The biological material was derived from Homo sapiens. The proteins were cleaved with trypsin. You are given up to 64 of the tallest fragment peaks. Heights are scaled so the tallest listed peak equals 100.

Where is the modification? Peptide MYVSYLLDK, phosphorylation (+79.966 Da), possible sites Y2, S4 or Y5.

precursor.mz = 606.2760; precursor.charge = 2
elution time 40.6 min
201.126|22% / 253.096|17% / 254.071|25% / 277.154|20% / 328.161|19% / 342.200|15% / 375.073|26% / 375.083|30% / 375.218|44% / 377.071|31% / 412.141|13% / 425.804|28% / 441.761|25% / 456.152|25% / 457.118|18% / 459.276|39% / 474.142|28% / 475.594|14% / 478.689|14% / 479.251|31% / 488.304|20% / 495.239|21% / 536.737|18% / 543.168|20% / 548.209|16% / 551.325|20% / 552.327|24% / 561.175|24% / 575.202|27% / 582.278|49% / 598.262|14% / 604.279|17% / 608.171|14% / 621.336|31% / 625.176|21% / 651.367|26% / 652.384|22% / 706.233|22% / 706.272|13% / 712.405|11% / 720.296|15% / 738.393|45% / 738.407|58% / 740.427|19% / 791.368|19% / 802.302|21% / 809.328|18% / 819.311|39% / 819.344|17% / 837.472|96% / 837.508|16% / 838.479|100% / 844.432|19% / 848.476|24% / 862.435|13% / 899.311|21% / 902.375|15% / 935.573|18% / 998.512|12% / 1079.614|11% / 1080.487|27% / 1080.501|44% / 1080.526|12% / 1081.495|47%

It is Y2, and not S4, that fits b(3) at 474.142, y(6) at 738.407 and y(7) at 837.472. Fits Y2, not Y5: b(3) at 474.142, y(6) at 738.407 and y(7) at 837.472. Site assignment: Y2 (MY(ph)VSYLLDK).

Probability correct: 0.99
Peak identities: 342.200 = internal-LLD, 375.073 = b(2), 375.218 = y(3), 474.142 = b(3), 488.304 = y(4), 543.168 = b(4)-H2O, 561.175 = b(4), 651.367 = y(5), 706.233 = b(5)-H2O, 738.407 = y(6), 819.311 = b(6)-H2O, 837.472 = y(7), 838.479 = y(7) iso1, 1080.501 = y(8), 1081.495 = y(8) iso1